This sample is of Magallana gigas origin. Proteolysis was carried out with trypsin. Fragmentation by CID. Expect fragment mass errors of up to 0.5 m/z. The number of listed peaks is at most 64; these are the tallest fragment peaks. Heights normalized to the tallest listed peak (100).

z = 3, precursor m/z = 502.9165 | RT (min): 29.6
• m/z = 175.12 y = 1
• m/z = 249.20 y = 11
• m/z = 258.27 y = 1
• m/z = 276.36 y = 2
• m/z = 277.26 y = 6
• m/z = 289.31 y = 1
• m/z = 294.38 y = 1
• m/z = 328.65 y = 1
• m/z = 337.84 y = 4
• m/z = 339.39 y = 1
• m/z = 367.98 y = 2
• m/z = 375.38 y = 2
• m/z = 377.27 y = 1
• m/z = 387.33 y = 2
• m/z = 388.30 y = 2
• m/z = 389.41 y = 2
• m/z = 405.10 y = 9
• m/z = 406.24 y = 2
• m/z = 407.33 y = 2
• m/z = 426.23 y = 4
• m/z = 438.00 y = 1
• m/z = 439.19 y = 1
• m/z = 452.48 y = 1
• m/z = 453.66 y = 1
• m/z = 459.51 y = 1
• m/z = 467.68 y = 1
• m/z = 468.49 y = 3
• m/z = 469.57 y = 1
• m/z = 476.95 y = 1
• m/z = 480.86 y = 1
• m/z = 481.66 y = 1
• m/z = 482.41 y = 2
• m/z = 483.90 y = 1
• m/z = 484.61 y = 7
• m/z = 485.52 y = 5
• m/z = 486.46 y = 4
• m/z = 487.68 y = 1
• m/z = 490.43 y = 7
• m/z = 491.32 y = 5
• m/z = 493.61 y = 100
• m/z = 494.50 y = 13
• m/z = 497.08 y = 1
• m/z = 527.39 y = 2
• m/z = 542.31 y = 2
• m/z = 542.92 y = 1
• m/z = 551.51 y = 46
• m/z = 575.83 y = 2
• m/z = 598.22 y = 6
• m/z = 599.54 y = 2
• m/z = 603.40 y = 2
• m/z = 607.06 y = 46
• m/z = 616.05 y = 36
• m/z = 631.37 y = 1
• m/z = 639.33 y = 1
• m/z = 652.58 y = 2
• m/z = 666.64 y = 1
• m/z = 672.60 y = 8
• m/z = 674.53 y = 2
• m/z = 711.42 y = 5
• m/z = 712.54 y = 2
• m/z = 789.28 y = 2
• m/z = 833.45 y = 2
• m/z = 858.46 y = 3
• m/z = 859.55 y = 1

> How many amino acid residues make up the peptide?
It contains 12 residues.

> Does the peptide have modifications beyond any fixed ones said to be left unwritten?
No, nothing to report.

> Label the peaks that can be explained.
249.20 a(2) | 277.26 b(2) | 337.84 y(5) 2+ | 405.10 y(10)-H2O 3+ | 426.23 y(3) | 551.51 y(9) 2+ | 607.06 y(10)-H2O 2+ | 616.05 y(10) 2+ | 672.60 y(11) 2+ | 674.53 y(5) | 789.28 y(6)

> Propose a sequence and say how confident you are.
YLEPSKDFTHNR
Probability correct: 0.99
Runners-up: none close

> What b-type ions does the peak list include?
b2.

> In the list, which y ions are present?
y3, y5, y6, y9, y10 and y11.

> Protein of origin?
Uncharacterized protein (A0A8W8IAP3), residues 53 to 64 (shared; other genes: 1).